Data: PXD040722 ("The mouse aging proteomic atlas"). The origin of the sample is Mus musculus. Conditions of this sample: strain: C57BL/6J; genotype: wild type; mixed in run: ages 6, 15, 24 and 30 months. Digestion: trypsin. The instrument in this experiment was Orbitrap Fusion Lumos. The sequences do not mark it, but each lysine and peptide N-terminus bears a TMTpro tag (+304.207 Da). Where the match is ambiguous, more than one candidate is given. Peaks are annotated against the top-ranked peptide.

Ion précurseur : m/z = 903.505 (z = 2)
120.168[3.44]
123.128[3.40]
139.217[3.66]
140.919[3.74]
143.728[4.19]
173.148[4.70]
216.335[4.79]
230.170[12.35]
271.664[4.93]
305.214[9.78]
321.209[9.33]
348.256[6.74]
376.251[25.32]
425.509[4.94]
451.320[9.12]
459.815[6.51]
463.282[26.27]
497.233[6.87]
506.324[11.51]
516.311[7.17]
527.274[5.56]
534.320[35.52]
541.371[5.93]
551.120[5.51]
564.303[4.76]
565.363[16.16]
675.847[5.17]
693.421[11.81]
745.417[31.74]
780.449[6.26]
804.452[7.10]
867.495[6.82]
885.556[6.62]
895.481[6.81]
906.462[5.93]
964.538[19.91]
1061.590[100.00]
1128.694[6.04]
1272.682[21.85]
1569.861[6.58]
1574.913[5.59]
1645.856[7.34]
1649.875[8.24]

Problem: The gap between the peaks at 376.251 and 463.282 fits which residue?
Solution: Observed difference: 87.031. Matching residue: serine (S). Residue mass: 87.032.

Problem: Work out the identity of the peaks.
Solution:
451.320,y1
565.363,y3
693.421,y5
780.449,y6
964.538,y8
1061.590,y9
1272.682,y11
376.251,b1
463.282,b2
534.320,b3
745.417,b5
516.311,b3-H2O
348.256,a1
506.324,a3
497.233,internal PPSSGA
305.214,cleaved tag

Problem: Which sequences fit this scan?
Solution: ASAPNPPSSGAGGK
Assignment confidence: very high

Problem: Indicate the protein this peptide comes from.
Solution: BRCA1-associated protein (Brap, Q99MP8), residues 566 to 579.

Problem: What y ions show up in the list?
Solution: y1, y3, y5, y6, y8, y9 and y11.

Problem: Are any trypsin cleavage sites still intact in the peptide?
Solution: None were missed.

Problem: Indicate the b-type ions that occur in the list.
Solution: b1, b2, b3 and b5.